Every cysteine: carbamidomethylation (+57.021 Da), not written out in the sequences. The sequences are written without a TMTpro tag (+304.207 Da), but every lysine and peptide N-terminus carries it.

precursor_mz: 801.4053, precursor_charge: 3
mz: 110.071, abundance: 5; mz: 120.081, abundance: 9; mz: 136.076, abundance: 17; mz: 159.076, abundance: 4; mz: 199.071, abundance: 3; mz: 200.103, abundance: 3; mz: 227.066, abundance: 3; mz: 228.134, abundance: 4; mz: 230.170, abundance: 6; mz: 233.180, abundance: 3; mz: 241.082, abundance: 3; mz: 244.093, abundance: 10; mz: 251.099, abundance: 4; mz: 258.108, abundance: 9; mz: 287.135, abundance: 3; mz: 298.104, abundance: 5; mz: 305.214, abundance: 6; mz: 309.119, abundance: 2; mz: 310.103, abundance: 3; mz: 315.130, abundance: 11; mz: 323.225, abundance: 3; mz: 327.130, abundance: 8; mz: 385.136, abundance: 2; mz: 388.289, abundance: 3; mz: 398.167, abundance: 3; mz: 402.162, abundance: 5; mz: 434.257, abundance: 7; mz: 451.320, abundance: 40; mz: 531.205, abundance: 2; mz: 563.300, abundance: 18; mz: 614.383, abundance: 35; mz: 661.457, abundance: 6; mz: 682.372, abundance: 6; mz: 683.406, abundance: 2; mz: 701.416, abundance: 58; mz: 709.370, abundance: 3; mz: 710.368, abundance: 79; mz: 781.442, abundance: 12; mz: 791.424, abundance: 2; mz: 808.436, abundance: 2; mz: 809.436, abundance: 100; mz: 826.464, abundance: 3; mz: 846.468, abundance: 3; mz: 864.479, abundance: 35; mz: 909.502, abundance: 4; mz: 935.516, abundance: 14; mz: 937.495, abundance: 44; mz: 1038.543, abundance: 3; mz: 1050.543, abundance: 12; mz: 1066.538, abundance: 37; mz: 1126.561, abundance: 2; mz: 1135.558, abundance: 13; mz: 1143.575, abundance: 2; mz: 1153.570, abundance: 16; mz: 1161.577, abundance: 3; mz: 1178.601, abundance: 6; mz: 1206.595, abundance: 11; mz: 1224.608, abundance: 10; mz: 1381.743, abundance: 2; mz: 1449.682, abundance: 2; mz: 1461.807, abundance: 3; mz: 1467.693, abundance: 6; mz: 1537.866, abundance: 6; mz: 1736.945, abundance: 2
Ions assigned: y1 (451.320), y2 (614.383), y3 (701.416), y4 (864.479), y5 (935.516), y6 (1050.543), y7 (1178.601), b1 (434.257), b2 (563.300), b3 (710.368), b4 (809.436), b5 (937.495), b6 (1066.538), b7 (1153.570), b8 (1224.608), b10 (1467.693), y3-H2O (683.406), y4-H2O (846.468), y7-NH3 (1161.577), b4-H2O (791.424), b7-H2O (1135.558), b8-H2O (1206.595), b10-H2O (1449.682), a3 (682.372), a4 (781.442), a5 (909.502), a6 (1038.543), internal SA (159.076), internal AQ (200.103), internal VQ (228.134), internal QD (244.093), internal QE (258.108), internal SAQ (287.135), internal AQD (315.130), internal SAQD (402.162), immonium F (120.081), immonium Y (136.076), tag ion (305.214)
Top candidate: EEFVQESAQDAYSYK
ID confidence: near certain
Modifications: only the fixed ones; Chemical formula: C95[13C]14H162N20[15N]4O36; Mass error: +0.3 ppm; Share of listed intensity explained: 88%; Species: Rattus norvegicus; Neutral mass: 2401.194 Da

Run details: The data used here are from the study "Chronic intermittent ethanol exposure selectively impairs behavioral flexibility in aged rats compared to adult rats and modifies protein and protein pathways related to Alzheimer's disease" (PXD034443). Origin (species): Rattus norvegicus. Recorded for this sample: material: hippocampus; time: young adult (8 weeks old at start); tmt mix: ethanol gavage and water gavage rats; fraction: 14. Enzyme: trypsin. Tandem mass spectra were obtained on Q Exactive HF.